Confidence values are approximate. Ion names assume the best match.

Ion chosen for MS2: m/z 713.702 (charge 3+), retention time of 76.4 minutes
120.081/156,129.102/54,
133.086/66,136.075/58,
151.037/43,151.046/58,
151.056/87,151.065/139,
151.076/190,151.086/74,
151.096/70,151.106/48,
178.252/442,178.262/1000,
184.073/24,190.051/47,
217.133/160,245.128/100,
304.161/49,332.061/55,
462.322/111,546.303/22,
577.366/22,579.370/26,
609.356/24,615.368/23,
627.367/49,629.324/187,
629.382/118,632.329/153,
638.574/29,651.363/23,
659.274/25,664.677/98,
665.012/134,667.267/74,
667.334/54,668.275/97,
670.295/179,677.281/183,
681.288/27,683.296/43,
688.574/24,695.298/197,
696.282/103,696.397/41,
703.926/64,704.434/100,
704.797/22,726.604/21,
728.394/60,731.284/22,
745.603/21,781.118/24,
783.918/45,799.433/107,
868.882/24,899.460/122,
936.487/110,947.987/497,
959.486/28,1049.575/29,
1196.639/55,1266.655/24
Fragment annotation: y2 at 304.161, y5 at 629.324, y6 at 728.394, y7 at 799.433, y8 at 936.487, y9 at 1049.575, y10 at 1196.639, y15^2 at 899.460, y16^2 at 947.987, y16^3 at 632.329, y17^3 at 664.677, b2 at 245.128, a2 at 217.133, imm(F) at 120.081, y17^3 13C at 665.012
Sequences that fit:
#1 FPPPEEFVFIHAVPVEER [99%]
Modified residues: none; Molecular formula: C103H147N23O27; Calculated monoisotopic mass: 2138.0837 Da; Intensity explained: 32%; Backbone bonds with an ion: 10 of 17; Source protein: Heterogeneous nuclear ribonucleoprotein U-like protein 2 (HNRNPUL2, Q1KMD3); Residues: 422-439; Organism: Homo sapiens; Neutral mass: 2138.084 Da; Order not shown by the fragments: P4-V8, P14-E16, E17-R18

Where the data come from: The sample was sourced from Homo sapiens. Experimental condition: material: brain tumor tissue; clinical group: medulloblastoma; extract: HLA class II immunoprecipitation (Tü39 and L243). Was there a digestion step? No, the peptides were measured without protease treatment. Fragmentation was carried out by HCD, with Orbitrap Fusion Lumos as the instrument.